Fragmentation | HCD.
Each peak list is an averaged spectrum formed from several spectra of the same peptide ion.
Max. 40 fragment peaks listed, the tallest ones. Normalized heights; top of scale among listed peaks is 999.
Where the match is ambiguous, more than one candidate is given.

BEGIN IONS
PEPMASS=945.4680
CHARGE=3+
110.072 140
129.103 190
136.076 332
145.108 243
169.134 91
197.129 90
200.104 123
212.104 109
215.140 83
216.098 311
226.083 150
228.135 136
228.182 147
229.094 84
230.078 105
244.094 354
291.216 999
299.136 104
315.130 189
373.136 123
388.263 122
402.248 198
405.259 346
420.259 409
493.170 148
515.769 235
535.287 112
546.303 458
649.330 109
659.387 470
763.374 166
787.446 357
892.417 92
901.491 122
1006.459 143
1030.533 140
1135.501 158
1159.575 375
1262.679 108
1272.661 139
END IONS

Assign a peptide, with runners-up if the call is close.
  [+144.1021]-LSSNIQNEEIITNVENENNDEK[+144.1021] (prob. 0.99)

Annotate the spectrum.
* 291.216 = y(1)
* 420.259 = y(2)
* 535.287 = y(3)
* 649.330 = y(4)
* 763.374 = y(5)
* 892.417 = y(6)
* 1006.459 = y(7)
* 1135.501 = y(8)
* 546.303 = b(4)
* 659.387 = b(5)
* 787.446 = b(6)
* 901.491 = b(7)
* 1030.533 = b(8)
* 1159.575 = b(9)
* 1272.661 = b(10)
* 402.248 = y(2)-H2O
* 197.129 = int(IT-H2O)
* 215.140 = int(IT)
* 216.098 = int(TN)
* 226.083 = int(NE-H2O)
* 228.135 = int(NI)
* 229.094 = int(NN)
* 230.078 = int(ND)
* 244.094 = int(NE)
* 373.136 = int(NEE)
* 145.108 = tag ion

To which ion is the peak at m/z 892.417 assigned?
The ion observed at m/z 892.417 is y(6). It represents the last 6 residues (ENNDEK), charge 1+.

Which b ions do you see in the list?
b4, b5, b6, b7, b8, b9 and b10.